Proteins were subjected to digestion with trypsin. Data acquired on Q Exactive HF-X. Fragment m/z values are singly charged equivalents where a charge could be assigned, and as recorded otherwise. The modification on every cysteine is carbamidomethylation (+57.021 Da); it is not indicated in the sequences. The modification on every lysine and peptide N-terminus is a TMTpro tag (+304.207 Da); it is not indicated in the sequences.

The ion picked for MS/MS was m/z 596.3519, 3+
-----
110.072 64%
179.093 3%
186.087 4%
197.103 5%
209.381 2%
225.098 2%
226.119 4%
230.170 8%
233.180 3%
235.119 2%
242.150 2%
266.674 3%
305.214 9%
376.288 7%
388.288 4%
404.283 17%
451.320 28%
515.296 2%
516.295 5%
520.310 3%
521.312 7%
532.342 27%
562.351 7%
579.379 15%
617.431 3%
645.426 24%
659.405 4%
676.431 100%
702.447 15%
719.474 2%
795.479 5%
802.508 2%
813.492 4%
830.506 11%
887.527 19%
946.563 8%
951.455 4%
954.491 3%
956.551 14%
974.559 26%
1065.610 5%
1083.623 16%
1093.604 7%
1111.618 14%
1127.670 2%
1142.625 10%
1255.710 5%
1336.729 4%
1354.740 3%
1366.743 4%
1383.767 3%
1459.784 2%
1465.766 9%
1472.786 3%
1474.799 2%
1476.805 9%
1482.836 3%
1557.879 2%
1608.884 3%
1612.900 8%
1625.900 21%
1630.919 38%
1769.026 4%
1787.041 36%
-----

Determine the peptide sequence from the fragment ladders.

The precursor ion at m/z 596.3519 carries charge 3+, so its neutral mass is 1786.034 Da.

Take water plus a proton (19.018) as the start and read the y series from the C-terminus:
y1 451.320: +432.302 = K(+304.21)
y2 579.379: +128.059 = Q
y3 676.431: +97.052 = P
y4 813.492: +137.061 = H
y ion 1142.625: +329.133 = an unread stretch
y ion 1255.710: +113.085 = L/I
y ion 1383.767: +128.057 = Q
Gap from the last y ion to MH+: 403.27 = V with the terminal +304.21

Take a proton (1.007) as the start and read the b series from the N-terminus:
b1 404.283: +403.276 = V with the terminal +304.21
b2 532.342: +128.059 = Q
b3 645.426: +113.084 = L/I
b4 702.447: +57.021 = G
b5 830.506: +128.059 = Q
b6 887.527: +57.021 = G
b7 974.559: +87.032 = S
b8 1111.618: +137.059 = H
b10 1336.729: +225.111 = perhaps P + Q (order unknown)
Subtract the last b ion from the whole peptide (MH+, less water): 432.30 = K(+304.21)

We match the spectrum to VQIGQGSHPQK, calculated mass 1786.035 Da. These steps cannot tell L from I.

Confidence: 99%
Fragment ions:
110.072 imm H
186.087 internal-GQ
197.103 internal-SH-CO
225.098 internal-SH
226.119 internal-PQ
235.119 internal-HP
242.150 internal-QI
305.214 cleaved tag
376.288 a1
404.283 b1
451.320 y1
532.342 b2
562.351 y2-NH3
579.379 y2
617.431 a3
645.426 b3
659.405 y3-NH3
676.431 y3
702.447 b4
795.479 y4-H2O
802.508 a5
813.492 y4
830.506 b5
887.527 b6
946.563 a7
956.551 b7-H2O
974.559 b7
1083.623 a8
1093.604 b8-H2O
1111.618 b8
1142.625 y8
1255.710 y9
1336.729 b10
1366.743 y10-NH3
1383.767 y10
1787.041 precursor